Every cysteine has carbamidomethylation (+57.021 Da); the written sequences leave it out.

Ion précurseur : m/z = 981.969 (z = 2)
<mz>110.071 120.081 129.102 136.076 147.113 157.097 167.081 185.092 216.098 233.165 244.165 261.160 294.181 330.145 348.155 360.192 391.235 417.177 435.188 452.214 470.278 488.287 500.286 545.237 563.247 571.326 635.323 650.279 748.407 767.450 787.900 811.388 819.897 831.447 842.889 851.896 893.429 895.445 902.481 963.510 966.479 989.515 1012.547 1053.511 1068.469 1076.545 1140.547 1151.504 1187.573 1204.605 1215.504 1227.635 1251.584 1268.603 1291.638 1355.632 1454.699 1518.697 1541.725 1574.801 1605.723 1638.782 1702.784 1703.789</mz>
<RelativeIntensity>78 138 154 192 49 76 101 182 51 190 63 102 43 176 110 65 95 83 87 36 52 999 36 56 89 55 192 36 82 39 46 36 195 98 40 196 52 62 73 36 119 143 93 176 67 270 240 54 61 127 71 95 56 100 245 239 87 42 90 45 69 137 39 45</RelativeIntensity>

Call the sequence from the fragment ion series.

Precursor record: m/z 981.969 | charge 2+ | neutral mass 1961.923 Da.

y series from the C-terminal end, starting value H2O + H+ (19.018):
y1 147.113: +128.095 = K
y2 294.181: +147.068 = F
y3 391.235: +97.054 = P
y4 488.287: +97.052 = P
y5 635.323: +147.036 = M(+15.99)
y6 748.407: +113.084 = L/I
y7 895.445: +147.038 = M(+15.99)
y8 966.479: +71.034 = A
y9 1053.511: +87.032 = S
y10 1140.547: +87.036 = S
y11 1268.603: +128.056 = Q
y12 1355.632: +87.029 = S
y13 1518.697: +163.065 = Y
y14 1605.723: +87.026 = S
y15 1702.784: +97.061 = P
Going from the last y ion to the whole peptide (MH+): 260.15 = a gap (could be F + L/I, in either order)

Putting the steps together: <260.15>PSYSQSSAM(+15.99)LM(+15.99)PPFK. This is not a full sequence. Any L could be I.

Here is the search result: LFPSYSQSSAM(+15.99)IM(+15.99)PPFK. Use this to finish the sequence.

- LF: calculated 260.152, observed 260.15
Total: 1961.927 Da calculated, 1961.923 Da from the precursor.

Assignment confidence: confident
Fragment ions: 120.081 = imm. F, 129.102 = y1-H2O, 136.076 = imm. Y, 147.113 = y1, 157.097 = PS-CO internal, 167.081 = PS-H2O internal, 185.092 = PS internal, 216.098 = SQ internal, 233.165 = a2, 261.160 = b2, 294.181 = y2, 330.145 = PSY-H2O internal, 348.155 = PSY internal, 391.235 = y3, 435.188 = PSYS internal, 470.278 = y4-H2O, 488.287 = y4, 563.247 = PSYSQ internal, 571.326 = y5-CH4SO, 635.323 = y5, 650.279 = PSYSQS internal, 748.407 = y6, 819.897 = y15-CH4SO^2, 831.447 = y7-CH4SO, 842.889 = y15-H2O^2, 851.896 = y15^2, 895.445 = y7, 902.481 = y8-CH4SO, 966.479 = y8, 989.515 = y9-CH4SO, 1053.511 = y9, 1076.545 = y10-CH4SO, 1140.547 = y10, 1204.605 = y11-CH4SO, 1251.584 = y11-NH3, 1268.603 = y11, 1291.638 = y12-CH4SO, 1355.632 = y12, 1454.699 = y13-CH4SO, 1518.697 = y13, 1541.725 = y14-CH4SO, 1605.723 = y14, 1638.782 = y15-CH4SO, 1702.784 = y15, 1703.789 = y15 iso1